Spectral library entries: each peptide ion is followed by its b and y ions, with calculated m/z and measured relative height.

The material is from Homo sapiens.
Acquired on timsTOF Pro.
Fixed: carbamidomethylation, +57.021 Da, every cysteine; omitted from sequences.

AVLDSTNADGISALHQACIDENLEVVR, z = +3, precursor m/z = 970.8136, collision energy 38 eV
<pre>
284.197  342 [b3+]
399.224  395 [b4+]
486.256  893 [b5+]
487.251  493 [y8++]
587.304  551 [b6+]
772.384  190 [b8+]
791.886  1000 [y13++]
858.468  263 [y7+]
887.411  234 [b9+]
927.462  332 [y16++]
969.473  693 [b19++]
973.495  307 [y8+]
1012.515  488 [y18++]
1057.516  317 [b11+]
1070.029  527 [y19++]
1105.547  49 [y20++]
1148.529  537 [b22++]
1162.569  424 [y21++]
1213.092  444 [y22++]
1215.585  327 [b13+]
1256.608  356 [y23++]
1314.122  278 [y24++]
1319.127  268 [b25++]
1370.664  390 [y25++]
1420.198  629 [y26++]
</pre>

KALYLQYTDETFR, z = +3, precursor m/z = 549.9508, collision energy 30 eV
<pre>
313.223  495 [b3+]
322.187  476 [y2+]
359.218  351 [b6++]
423.235  620 [y3+]
476.287  380 [b4+]
552.278  346 [y4+]
589.371  336 [b5+]
667.305  1000 [y5+]
668.314  438 [y10++]
717.429  519 [b6+]
768.352  433 [y6+]
880.493  461 [b7+]
931.416  418 [y7+]
981.540  317 [b8+]
</pre>

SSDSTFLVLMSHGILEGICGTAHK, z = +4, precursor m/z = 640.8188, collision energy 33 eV
<pre>
543.274  375 [y10++]
673.309  683 [y6+]
786.393  483 [y7+]
837.399  542 [b8+]
843.414  500 [y8+]
862.435  767 [y16++]
911.969  1000 [y17++]
972.457  675 [y9+]
</pre>

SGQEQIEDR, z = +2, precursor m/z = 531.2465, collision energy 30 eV
<pre>
273.119  395 [b3+]
290.146  826 [y2+]
402.162  779 [b4+]
419.188  646 [y3+]
530.221  221 [b5+]
532.273  1000 [y4+]
643.305  796 [b6+]
660.331  727 [y5+]
789.374  616 [y6+]
917.432  314 [y7+]
974.454  546 [y8+]
</pre>

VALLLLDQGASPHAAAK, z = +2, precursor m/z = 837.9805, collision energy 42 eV
<pre>
284.197  1000 [b3+]
397.281  521 [b4+]
510.365  426 [b5+]
594.336  338 [y6+]
623.449  689 [b6+]
681.368  547 [y7+]
738.476  412 [b7+]
809.426  581 [y9+]
923.556  439 [b9+]
937.485  602 [y10+]
1052.512  426 [y11+]
1165.596  689 [y12+]
1278.680  446 [y13+]
1386.774  534 [b14+]
</pre>

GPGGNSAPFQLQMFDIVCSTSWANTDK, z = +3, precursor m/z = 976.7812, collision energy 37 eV
<pre>
363.187  773 [y3+]
470.199  153 [b6+]
477.230  636 [y4+]
505.233  301 [y9++]
541.237  852 [b7+]
548.267  574 [y5+]
585.248  1000 [y10++]
634.782  705 [y11++]
734.347  369 [y6+]
785.358  722 [b9+]
821.379  574 [y7+]
822.372  489 [y14++]
913.416  580 [b10+]
922.427  352 [y8+]
951.922  540 [y16++]
1008.464  392 [y17++]
1009.458  562 [y9+]
1026.500  267 [b11+]
1154.559  466 [b12+]
1169.489  341 [y10+]
1194.554  562 [y20++]
1230.072  756 [y21++]
1268.558  824 [y11+]
1285.599  307 [b13+]
1432.668  466 [b14+]
1496.669  369 [y13+]
1660.779  273 [b16+]
</pre>

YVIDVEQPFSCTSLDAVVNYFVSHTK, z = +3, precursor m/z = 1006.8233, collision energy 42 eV
<pre>
263.139  705 [b2+]
376.223  874 [b3+]
385.219  509 [y3+]
472.251  497 [y4+]
491.250  654 [b4+]
498.251  409 [y8++]
547.785  817 [y9++]
571.320  635 [y5+]
590.318  1000 [b5+]
597.319  812 [y10++]
718.388  660 [y6+]
719.361  749 [b6+]
746.893  126 [y13++]
847.420  786 [b7+]
881.452  478 [y7+]
944.472  57 [b8+]
964.465  705 [y17++]
995.495  874 [y8+]
1086.525  459 [y19++]
1094.563  585 [y9+]
1150.554  352 [y20++]
1178.573  365 [b10+]
1193.631  579 [y10+]
1215.076  497 [y21++]
1264.610  478 [y22++]
1264.668  365 [y11+]
1322.123  182 [y23++]
1338.604  409 [b11+]
1378.665  585 [y24++]
1379.695  421 [y12+]
1386.155  579 [b24++]
1579.812  566 [y14+]
</pre>

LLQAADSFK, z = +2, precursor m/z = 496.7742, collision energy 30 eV
<pre>
227.175  1000 [b2+]
355.234  761 [b3+]
381.213  662 [y3+]
496.240  789 [y4+]
567.277  296 [y5+]
638.314  732 [y6+]
766.373  521 [y7+]
879.457  916 [y8+]
</pre>